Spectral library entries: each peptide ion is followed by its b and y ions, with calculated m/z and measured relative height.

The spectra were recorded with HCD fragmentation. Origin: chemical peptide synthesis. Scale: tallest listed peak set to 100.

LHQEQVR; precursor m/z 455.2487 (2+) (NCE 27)
175.119 / 4% y1, 251.150 / 55% b2, 379.209 / 7% b3, 398.707 / 100% y6++, 402.246 / 4% y3, 531.289 / 16% y4, 659.347 / 94% y5, 796.406 / 3% y6

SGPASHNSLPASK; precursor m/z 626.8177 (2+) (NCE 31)
147.113 / 25% y1, 234.145 / 42% y2, 242.114 / 19% b3, 305.182 / 9% y3, 313.151 / 9% b4, 400.183 / 7% b5, 402.235 / 99% y4, 427.230 / 9% y8++, 470.746 / 13% y9++, 474.730 / 6% b10++,
506.265 / 7% y10++, 537.242 / 16% b6, 554.791 / 100% y11++, 583.302 / 28% y12++, 602.351 / 16% y6, 651.284 / 7% b7, 716.394 / 24% y7, 738.317 / 10% b8, 851.401 / 52% b9, 853.453 / 27% y8,
940.485 / 27% y9, 1011.522 / 20% y10, 1019.490 / 14% b11

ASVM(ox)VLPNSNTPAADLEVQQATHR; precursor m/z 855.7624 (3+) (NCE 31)
159.076 / 1% b2, 175.119 / 8% y1, 258.145 / 8% b3, 312.178 / 6% y2, 405.180 / 32% b4, 413.226 / 6% y3, 420.228 / 1% y7++, 484.263 / 9% y4, 484.749 / 1% y8++, 504.249 / 26% b5,
541.291 / 1% y9++, 598.805 / 1% y10++, 612.321 / 10% y5, 617.333 / 8% b6, 634.323 / 2% y11++, 669.842 / 1% y12++, 714.385 / 1% b7, 718.368 / 18% y13++, 740.380 / 15% y6, 768.892 / 5% y14++,
825.913 / 2% y15++, 839.448 / 12% y7, 869.429 / 9% y16++, 926.451 / 5% y17++, 968.491 / 9% y8, 974.977 / 100% y18++, 1031.519 / 21% y19++, 1081.053 / 3% y20++, 1081.575 / 14% y9, 1130.551 / 1% b11,
1154.571 / 1% y21++, 1196.602 / 9% y10, 1267.639 / 8% y11, 1338.676 / 4% y12, 1435.729 / 42% y13, 1536.776 / 5% y14, 1650.819 / 1% y15, 1737.851 / 1% y16

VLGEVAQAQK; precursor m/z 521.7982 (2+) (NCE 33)
147.113 / 5% y1, 213.160 / 22% b2, 270.181 / 6% b3, 275.171 / 6% y2, 346.208 / 16% y3, 399.224 / 5% b4, 472.264 / 1% y9++, 474.267 / 9% y4, 545.304 / 25% y5, 644.373 / 21% y6,
773.415 / 7% y7, 830.437 / 100% y8, 943.521 / 15% y9

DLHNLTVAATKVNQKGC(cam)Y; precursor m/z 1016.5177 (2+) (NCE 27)
366.177 / 73% b3, 480.220 / 79% b4, 527.228 / 48% y4, 593.304 / 93% b5, 694.352 / 49% b6, 769.330 / 40% y6, 793.420 / 25% b7, 817.455 / 80% b15++, 833.933 / 14% y15++, 845.965 / 43% b16++,
864.457 / 44% b8, 868.398 / 23% y7, 902.462 / 100% y16++, 925.981 / 60% b17++, 935.495 / 28% b9, 959.004 / 43% y17++, 996.493 / 23% y8, 1097.541 / 35% y9, 1168.578 / 45% y10, 1239.615 / 68% y11,
1338.683 / 24% y12, 1439.731 / 44% y13

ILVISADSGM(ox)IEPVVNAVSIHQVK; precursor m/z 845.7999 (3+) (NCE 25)
147.113 / 4% y1, 227.175 / 100% b2, 246.181 / 1% y2, 326.244 / 92% b3, 374.240 / 5% y3, 439.328 / 16% b4, 511.299 / 13% y4, 526.360 / 7% b5, 547.819 / 3% y10++, 597.397 / 5% b6,
624.383 / 3% y5, 645.880 / 18% y12++, 710.401 / 9% y13++, 711.415 / 17% y6, 712.424 / 12% b7, 766.943 / 7% y14++, 799.456 / 2% b8, 810.483 / 9% y7, 856.477 / 2% b9, 868.972 / 20% y16++,
881.520 / 5% y8, 912.488 / 22% y17++, 970.001 / 34% y18++, 995.563 / 14% y9, 1003.513 / 6% b10, 1005.520 / 32% y19++, 1049.036 / 89% y20++, 1094.632 / 9% y10, 1105.578 / 50% y21++, 1155.112 / 27% y22++,
1211.654 / 3% y23++, 1245.640 / 5% b12, 1290.753 / 35% y12, 1419.795 / 9% y13, 1532.880 / 3% y14

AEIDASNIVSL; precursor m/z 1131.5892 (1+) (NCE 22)
201.087 / 1% b2, 219.134 / 1% y2, 314.171 / 1% b3, 318.202 / 1% y3, 429.198 / 1% b4, 431.286 / 1% y4, 500.235 / 5% b5, 545.329 / 4% y5, 587.267 / 6% b6, 632.361 / 5% y6,
701.310 / 26% b7, 703.398 / 3% y7, 814.394 / 100% b8, 818.425 / 3% y8, 913.463 / 76% b9, 931.509 / 2% y9, 1000.495 / 21% b10

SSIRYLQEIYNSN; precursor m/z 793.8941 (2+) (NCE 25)
133.061 / 13% y1, 175.071 / 1% b2, 220.093 / 57% y2, 334.136 / 41% y3, 424.735 / 3% b7++, 444.257 / 10% b4, 489.256 / 25% b8++, 497.199 / 45% y4, 545.798 / 18% b9++, 607.320 / 4% b5,
610.283 / 10% y5, 627.330 / 12% b10++, 684.351 / 6% b11++, 720.404 / 24% b6, 727.867 / 42% b12++, 739.326 / 5% y6, 848.462 / 29% b7, 867.384 / 4% y7, 977.505 / 46% b8, 980.468 / 1% y8,
1090.589 / 100% b9, 1143.532 / 1% y9, 1253.652 / 52% b10, 1299.633 / 1% y10, 1367.695 / 24% b11, 1454.727 / 3% b12

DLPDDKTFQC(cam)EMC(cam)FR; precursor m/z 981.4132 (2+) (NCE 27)
175.119 / 3% y1, 229.118 / 1% b2, 482.218 / 1% y3, 613.258 / 4% y4, 703.804 / 12% y10++, 761.318 / 25% y11++, 785.368 / 6% b7, 818.831 / 1% y12++, 867.358 / 100% y13++, 902.332 / 10% y6,
923.900 / 37% y14++, 932.436 / 2% b8, 1030.390 / 8% y7, 1177.459 / 13% y8, 1278.506 / 15% y9, 1406.601 / 2% y10

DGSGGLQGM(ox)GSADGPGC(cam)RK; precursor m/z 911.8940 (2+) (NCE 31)
173.056 / 2% b2, 260.088 / 2% b3, 303.214 / 2% y2, 317.109 / 1% b4, 374.131 / 11% b5, 463.245 / 2% y3, 487.215 / 12% b6, 520.266 / 2% y4, 604.761 / 3% y12++, 615.273 / 8% b7,
617.319 / 11% y5, 668.790 / 8% y13++, 672.295 / 3% b8, 674.340 / 100% y6, 725.332 / 5% y14++, 753.843 / 5% y15++, 782.354 / 8% y16++, 789.367 / 12% y7, 819.330 / 4% b9, 825.870 / 6% y17++,
838.841 / 1% b18++, 854.380 / 18% y18++, 860.404 / 9% y8, 876.352 / 3% b10, 947.436 / 8% y9, 1004.458 / 23% y10, 1034.421 / 1% b12, 1149.448 / 5% b13, 1151.493 / 5% y11, 1208.515 / 26% y12,
1336.573 / 9% y13, 1449.657 / 2% y14

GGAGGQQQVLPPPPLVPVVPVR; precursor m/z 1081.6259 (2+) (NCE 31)
175.119 / 1% y1, 186.087 / 1% b3, 243.109 / 2% b4, 371.240 / 8% y3, 428.189 / 5% b6, 470.309 / 1% y4, 556.247 / 4% b7, 585.374 / 1% y11++, 633.900 / 5% y12++, 666.430 / 21% y6,
684.306 / 5% b8, 765.498 / 1% y7, 783.374 / 9% b9, 896.458 / 13% b10, 975.635 / 2% y9, 993.511 / 10% b11, 1072.688 / 6% y10, 1090.564 / 2% b12, 1169.740 / 29% y11, 1266.793 / 100% y12,
1379.877 / 19% y13, 1397.754 / 1% b15, 1478.946 / 5% y14, 1496.822 / 1% b16, 1607.004 / 3% y15

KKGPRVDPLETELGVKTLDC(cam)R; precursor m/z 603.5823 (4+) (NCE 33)
129.102 / 100% b2++, 175.119 / 16% y1, 257.197 / 5% b2, 284.190 / 1% b5++, 314.219 / 1% b3, 335.150 / 87% y2, 374.221 / 2% b10+++, 391.238 / 49% b7++, 396.705 / 11% y6++, 439.764 / 3% b8++,
446.239 / 2% y7++, 450.177 / 7% y3, 474.242 / 1% y12+++, 474.750 / 9% y8++, 496.306 / 5% b9++, 531.292 / 12% y9++, 544.287 / 2% y14+++, 560.827 / 8% b10++, 563.261 / 10% y4, 595.814 / 4% y10++,
611.351 / 7% b11++, 646.337 / 9% y11++, 664.308 / 35% y5, 675.872 / 15% b12++, 693.060 / 4% b19+++, 700.037 / 1% y18+++, 710.859 / 7% y12++, 719.044 / 22% y19+++, 732.414 / 4% b13++, 746.403 / 2% b20+++,
760.925 / 12% b14++, 761.742 / 18% y20+++, 767.401 / 3% y13++, 781.468 / 6% b7, 792.403 / 18% y6, 810.459 / 6% b15++, 815.927 / 21% y14++, 891.472 / 4% y7, 948.493 / 13% y8, 1061.577 / 4% y9,
1120.647 / 1% b10, 1190.620 / 1% y10, 1291.667 / 1% y11

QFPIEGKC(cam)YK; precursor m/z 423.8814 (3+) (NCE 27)
147.113 / 16% y1, 276.134 / 2% b2, 299.655 / 2% y4++, 310.176 / 3% y2, 328.165 / 23% y5++, 373.187 / 1% b3, 392.687 / 5% y6++, 449.229 / 16% y7++, 470.207 / 11% y3, 497.755 / 100% y8++,
562.266 / 3% b9++, 571.289 / 5% y9++, 598.302 / 4% y4, 655.323 / 18% y5, 784.366 / 28% y6, 897.450 / 7% y7, 994.503 / 1% y8

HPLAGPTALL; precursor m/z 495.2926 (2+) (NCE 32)
132.102 / 20% y1, 235.119 / 11% b2, 245.186 / 19% y2, 287.161 / 1% b6++, 337.685 / 4% b7++, 348.203 / 3% b3, 373.203 / 2% b8++, 419.240 / 7% b4, 476.262 / 15% b5, 674.362 / 20% b7,
745.399 / 100% b8, 858.483 / 16% b9